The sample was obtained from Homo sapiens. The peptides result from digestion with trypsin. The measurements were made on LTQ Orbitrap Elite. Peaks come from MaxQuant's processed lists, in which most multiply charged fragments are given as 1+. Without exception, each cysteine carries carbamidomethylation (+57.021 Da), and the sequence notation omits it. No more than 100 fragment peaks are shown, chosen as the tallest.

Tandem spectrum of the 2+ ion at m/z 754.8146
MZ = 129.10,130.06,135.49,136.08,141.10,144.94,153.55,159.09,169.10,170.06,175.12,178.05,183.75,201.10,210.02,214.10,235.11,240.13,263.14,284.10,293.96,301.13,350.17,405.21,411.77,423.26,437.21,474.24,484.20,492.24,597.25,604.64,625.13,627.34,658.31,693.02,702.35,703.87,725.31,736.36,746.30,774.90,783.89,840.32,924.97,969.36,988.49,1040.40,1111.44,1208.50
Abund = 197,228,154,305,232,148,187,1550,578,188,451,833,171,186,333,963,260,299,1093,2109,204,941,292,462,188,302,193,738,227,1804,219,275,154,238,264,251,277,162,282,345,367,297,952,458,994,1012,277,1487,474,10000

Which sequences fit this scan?
WNPAAEDQCFDR
Probability correct: 99%
Next best: n/a

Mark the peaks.
* 175.12 = y1
* 437.21 = y3
* 597.25 = y4
* 725.31 = y5
* 840.32 = y6
* 969.36 = y7
* 1040.40 = y8
* 1111.44 = y9
* 1208.50 = y10
* 301.13 = b2
* 284.10 = b2-NH3
* 746.30 = precursor-NH3^2
* 141.10 = internal PA-CO
* 169.10 = internal PA
* 240.13 = internal PAA
* 484.20 = internal PAAED
* 159.09 = W immonium

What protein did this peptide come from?
Helicase-like transcription factor (HLTF, Q14527), residues 934 to 945.